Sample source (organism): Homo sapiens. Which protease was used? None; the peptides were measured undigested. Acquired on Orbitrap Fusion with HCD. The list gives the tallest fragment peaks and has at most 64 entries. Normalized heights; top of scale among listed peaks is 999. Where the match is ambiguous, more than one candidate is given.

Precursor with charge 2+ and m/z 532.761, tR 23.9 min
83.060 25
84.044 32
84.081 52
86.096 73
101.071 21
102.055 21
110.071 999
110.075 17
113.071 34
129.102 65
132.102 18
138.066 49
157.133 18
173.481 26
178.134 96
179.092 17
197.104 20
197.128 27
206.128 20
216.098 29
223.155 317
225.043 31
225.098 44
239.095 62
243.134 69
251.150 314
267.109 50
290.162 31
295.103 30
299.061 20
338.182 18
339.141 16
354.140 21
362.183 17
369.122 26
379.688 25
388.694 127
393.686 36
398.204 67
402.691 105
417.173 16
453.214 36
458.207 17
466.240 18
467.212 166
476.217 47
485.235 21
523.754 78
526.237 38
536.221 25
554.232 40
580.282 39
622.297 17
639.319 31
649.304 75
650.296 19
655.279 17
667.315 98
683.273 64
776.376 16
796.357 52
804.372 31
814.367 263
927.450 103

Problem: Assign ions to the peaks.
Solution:
132.10,y1
398.20,y3
485.24,y4
814.37,y7
927.45,y8
251.15,b2
338.18,b3
466.24,b4
580.28,b5
667.32,b6
804.37,b7
402.69,b7^2
467.21,b8^2
243.13,y2-H2O
796.36,y7-H2O
649.30,b6-H2O
393.69,b7-H2O^2
458.21,b8-H2O^2
223.16,a2
639.32,a6
776.38,a7
523.75,precursor-H2O^2
197.10,SH-CO internal
216.10,SQ internal
225.10,SH internal
267.11,HE internal
339.14,NSH internal
354.14,SHE internal
417.17,SQNS internal
84.04,immonium E-H2O
86.10,immonium L/I
101.07,immonium Q
102.06,immonium E
110.07,immonium H

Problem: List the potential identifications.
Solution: HLSQNSHEL [0.99]

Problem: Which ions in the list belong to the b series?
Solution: b2, b3, b4, b5, b6, b7 and b8.

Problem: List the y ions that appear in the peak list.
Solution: y1, y3, y4, y7 and y8.

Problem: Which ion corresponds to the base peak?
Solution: The peak at m/z 110.071 is assigned to immonium H, which represents the immonium ion of histidine.

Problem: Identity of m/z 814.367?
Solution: m/z 814.367 represents y7, namely the last 7 residues (SQNSHEL), charge 1+.